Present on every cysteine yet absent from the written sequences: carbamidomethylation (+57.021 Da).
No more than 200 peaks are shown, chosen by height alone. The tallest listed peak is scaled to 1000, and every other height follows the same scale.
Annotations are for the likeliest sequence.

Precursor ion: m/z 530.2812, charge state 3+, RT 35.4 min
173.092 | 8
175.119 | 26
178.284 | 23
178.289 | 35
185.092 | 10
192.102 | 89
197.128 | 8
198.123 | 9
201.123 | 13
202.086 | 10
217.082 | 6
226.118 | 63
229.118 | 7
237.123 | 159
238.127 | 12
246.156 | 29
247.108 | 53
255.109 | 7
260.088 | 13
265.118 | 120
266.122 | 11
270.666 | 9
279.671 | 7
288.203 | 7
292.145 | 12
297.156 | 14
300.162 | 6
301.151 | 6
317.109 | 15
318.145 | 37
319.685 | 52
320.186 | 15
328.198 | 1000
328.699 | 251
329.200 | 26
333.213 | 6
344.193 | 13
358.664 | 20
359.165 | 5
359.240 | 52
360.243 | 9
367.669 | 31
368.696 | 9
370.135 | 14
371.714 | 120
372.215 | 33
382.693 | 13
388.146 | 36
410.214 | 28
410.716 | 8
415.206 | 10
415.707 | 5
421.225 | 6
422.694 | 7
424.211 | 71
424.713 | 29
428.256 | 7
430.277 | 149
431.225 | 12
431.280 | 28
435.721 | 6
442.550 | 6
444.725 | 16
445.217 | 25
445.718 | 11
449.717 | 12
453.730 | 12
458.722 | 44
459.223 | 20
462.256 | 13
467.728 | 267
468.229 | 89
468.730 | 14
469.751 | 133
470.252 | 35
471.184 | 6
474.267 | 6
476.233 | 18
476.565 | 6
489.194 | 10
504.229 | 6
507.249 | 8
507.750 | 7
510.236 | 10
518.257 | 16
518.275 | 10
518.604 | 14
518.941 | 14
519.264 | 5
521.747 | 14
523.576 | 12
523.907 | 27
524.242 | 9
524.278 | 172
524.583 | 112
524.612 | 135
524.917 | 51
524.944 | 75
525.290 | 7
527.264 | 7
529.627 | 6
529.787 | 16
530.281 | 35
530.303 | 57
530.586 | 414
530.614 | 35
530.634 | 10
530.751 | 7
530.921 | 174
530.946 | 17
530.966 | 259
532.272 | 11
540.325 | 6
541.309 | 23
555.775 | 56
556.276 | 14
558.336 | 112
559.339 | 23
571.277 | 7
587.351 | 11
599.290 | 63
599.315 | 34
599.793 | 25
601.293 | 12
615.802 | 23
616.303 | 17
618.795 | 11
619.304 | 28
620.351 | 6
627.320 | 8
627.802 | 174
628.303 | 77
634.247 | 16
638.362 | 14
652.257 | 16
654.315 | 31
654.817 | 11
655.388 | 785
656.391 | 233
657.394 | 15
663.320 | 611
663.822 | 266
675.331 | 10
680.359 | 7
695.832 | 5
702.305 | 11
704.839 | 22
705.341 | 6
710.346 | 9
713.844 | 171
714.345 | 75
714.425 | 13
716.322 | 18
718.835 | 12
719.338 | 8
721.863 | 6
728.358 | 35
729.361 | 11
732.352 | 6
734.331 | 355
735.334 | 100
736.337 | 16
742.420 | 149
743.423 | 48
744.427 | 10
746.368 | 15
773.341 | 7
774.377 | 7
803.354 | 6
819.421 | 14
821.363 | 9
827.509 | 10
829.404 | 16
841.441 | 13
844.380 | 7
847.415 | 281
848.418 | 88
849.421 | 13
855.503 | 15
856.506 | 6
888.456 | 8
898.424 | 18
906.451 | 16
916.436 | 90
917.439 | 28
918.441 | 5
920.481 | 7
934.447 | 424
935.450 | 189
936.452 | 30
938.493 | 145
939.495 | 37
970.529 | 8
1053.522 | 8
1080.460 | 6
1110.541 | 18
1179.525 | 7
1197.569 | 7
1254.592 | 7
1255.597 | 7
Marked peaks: y1 +R = 175.119, y2 +A = 246.156, y3 +I = 359.240, y4 +A = 430.277, y5 +Q = 558.336, y5^2 = 279.671, y6 +P = 655.388, y6^2 = 328.198, y7 +S = 742.420, y7^2 = 371.714, y8 +L = 855.503, y8^2 = 428.256, y9 +D = 970.529, b4 = 344.193, b5 +S = 431.225, b6 +S = 518.257, b7 +T = 619.304, b8 +D = 734.331, b8^2 = 367.669, b9 +L = 847.415, b9^2 = 424.211, b10 +S = 934.447, b10^2 = 467.728, b13^2 +PQA = 615.802, y5-NH3 = 541.309, y6-NH3 = 638.362, y6-NH3^2 = 319.685, y15-H2O^2 = 721.863, b7-H2O = 601.293, b7-H2O^2 = 301.151, b8-H2O = 716.322, b8-H2O^2 = 358.664, b9-H2O = 829.404, b9-H2O^2 = 415.206, b10-H2O = 916.436, b10-H2O^2 = 458.722, b11-H2O^2 = 507.249, b12-H2O^2 = 571.277, a9 = 819.421, a10 = 906.451, prec-H2O^3 = 524.278, prec^3 = 530.281, internal-SP = 185.092, internal-PQ-CO = 198.123, internal-LS = 201.123, internal-TD = 217.082, internal-PQ = 226.118, internal-DL = 229.118, internal-PQA = 297.156, y6-NH3^2 13C = 320.186, y6^2 13C = 328.699, y6^2 13C2 = 329.200, b8-H2O^2 13C = 359.165, y3 13C = 360.243, y7^2 13C = 372.215, b9-H2O^2 13C = 415.707, b9^2 13C = 424.713, y4 13C = 431.280, b10-H2O^2 13C = 459.223, b10^2 13C = 468.229, b10^2 13C2 = 468.730, b11-H2O^2 13C = 507.750, prec-H2O^3 13C = 524.612, prec-H2O^3 13C2 = 524.944, prec^3 13C = 530.614, y5 13C = 559.339, b13^2 13C = 616.303, y6 13C = 656.391, y6 13C2 = 657.394, b8 13C = 735.334, b8 13C2 = 736.337, y7 13C = 743.423, y7 13C2 = 744.427, b9 13C = 848.418, b9 13C2 = 849.421, y8 13C = 856.506, b10-H2O 13C = 917.439, b10-H2O 13C2 = 918.441, b10 13C = 935.450, b10 13C2 = 936.452
Proposed sequence: KGSASSTDLSPQAIAR
Estimated confidence: confident, 99%
Other contenders: none in contention
Modifications: none | Chemical formula: C65H113N21O25 | Theoretical neutral mass: 1587.8216 Da | Error: +0.1 ppm | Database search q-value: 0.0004

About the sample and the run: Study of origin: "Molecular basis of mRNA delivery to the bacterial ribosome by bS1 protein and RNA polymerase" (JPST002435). Organism of origin: Escherichia coli. Conditions of this sample: fraction: peptide SEC fraction 11. The peptides result from digestion with trypsin. Note that the instrument was Orbitrap Fusion Lumos.